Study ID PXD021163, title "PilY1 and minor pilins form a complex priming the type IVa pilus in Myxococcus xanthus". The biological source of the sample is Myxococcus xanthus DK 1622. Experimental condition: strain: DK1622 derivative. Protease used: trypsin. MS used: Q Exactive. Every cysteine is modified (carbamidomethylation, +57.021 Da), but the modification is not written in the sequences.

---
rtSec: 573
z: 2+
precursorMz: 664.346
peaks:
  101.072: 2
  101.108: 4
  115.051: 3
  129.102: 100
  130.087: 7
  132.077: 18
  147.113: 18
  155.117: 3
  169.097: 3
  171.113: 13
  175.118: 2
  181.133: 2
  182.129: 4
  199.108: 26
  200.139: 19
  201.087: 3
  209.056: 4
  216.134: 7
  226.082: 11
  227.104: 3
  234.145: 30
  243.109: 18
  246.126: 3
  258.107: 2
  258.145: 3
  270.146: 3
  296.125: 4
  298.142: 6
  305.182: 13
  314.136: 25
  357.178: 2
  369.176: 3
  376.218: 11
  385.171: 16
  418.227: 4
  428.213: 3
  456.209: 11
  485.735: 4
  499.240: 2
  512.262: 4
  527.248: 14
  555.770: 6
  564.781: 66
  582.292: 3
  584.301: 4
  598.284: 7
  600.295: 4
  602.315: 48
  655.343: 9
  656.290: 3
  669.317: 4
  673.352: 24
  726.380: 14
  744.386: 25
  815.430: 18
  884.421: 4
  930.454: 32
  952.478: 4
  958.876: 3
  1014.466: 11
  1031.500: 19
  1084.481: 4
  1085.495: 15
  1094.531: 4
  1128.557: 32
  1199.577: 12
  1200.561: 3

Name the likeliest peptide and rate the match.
{"KAPTDAAAPEAASK": 0.99}

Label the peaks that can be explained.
{"101.11": "a1", "129.10": "y1-H2O", "130.09": "y1-NH3", "147.11": "y1", "169.10": "int(AP)", "171.11": "int(PT-CO)", "182.13": "b2-H2O", "199.11": "int(PT)", "200.14": "b2", "201.09": "int(EA)", "216.13": "y2-H2O", "227.10": "int(PE)", "234.15": "y2", "258.11": "int(DAA)", "270.15": "int(APT)", "296.13": "int(PTD-H2O)", "298.14": "int(APE)", "305.18": "y3", "314.14": "int(PTD)", "369.18": "int(AAPE)", "376.22": "y4", "385.17": "int(APTD)", "456.21": "int(PTDAA)", "512.26": "b11^2+", "527.25": "int(PTDAAA)", "555.77": "y12-H2O^2+", "564.78": "y12^2+", "582.29": "b13-H2O^2+", "584.30": "b6", "600.30": "y13^2+", "602.32": "y6", "655.34": "b7", "673.35": "y7", "726.38": "b8", "744.39": "y8", "815.43": "y9", "930.45": "y10", "952.48": "b10", "1014.47": "y11-NH3", "1031.50": "y11", "1128.56": "y12", "1199.58": "y13"}

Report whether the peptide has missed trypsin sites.
The peptide has 1, after K1.

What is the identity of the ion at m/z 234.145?
m/z: 234.145 | Ion: y2 | Description: the last 2 residues (SK), charge 1+

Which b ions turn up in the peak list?
b2, b6, b7, b8, b10 and b11.

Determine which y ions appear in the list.
y1, y2, y3, y4, y6, y7, y8, y9, y10, y11, y12 and y13.